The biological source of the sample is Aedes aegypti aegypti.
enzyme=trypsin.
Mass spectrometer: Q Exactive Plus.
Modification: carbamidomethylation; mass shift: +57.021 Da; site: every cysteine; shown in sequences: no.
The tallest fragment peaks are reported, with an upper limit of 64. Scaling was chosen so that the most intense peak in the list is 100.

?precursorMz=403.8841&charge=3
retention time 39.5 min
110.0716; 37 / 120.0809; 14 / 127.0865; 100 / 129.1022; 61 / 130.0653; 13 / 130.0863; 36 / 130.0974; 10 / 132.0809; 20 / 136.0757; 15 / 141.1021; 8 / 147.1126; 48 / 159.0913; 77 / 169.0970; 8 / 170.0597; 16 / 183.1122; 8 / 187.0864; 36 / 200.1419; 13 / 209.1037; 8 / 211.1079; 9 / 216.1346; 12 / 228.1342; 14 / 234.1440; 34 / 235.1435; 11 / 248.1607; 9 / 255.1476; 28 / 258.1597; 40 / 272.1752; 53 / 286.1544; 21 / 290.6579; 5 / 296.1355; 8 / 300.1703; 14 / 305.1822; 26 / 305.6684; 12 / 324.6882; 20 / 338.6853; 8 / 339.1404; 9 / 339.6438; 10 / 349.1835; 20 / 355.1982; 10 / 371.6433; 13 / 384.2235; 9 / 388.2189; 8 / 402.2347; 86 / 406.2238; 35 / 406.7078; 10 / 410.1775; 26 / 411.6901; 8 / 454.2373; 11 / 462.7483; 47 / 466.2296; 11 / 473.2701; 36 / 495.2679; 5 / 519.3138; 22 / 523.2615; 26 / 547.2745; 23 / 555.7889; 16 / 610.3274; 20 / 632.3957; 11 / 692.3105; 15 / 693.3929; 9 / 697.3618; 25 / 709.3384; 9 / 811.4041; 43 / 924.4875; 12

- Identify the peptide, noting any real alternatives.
  VWLNSHAPASK (very high, 99%)

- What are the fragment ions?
  immonium H 110.0716, y1-H2O 129.1022, y1-NH3 130.0863, internal AP-CO 141.1021, y1 147.1126, immonium W 159.0913, internal AP 169.0970, internal HA 209.1037, y2-H2O 216.1346, y5-H2O++ 228.1342, y2 234.1440, a2 258.1597, internal WL-CO 272.1752, b2 286.1544, internal SHA 296.1355, internal WL 300.1703, y3 305.1822, y6++ 305.6684, internal NSH 339.1404, y7++ 349.1835, y4-H2O 384.2235, y4 402.2347, internal NSHA 410.1775, y9-NH3++ 454.2373, y9++ 462.7483, y5 473.2701, b4-H2O 495.2679, b10-H2O++ 523.2615, y10-NH3++ 547.2745, y10++ 555.7889, y6 610.3274, y7 697.3618, y8 811.4041, y9 924.4875

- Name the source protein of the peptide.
  Uncharacterized protein (5573132, A0A1S4F0F9), residues 283 to 293; the same sequence is also encoded elsewhere (other genes: 1).

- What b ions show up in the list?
  b2.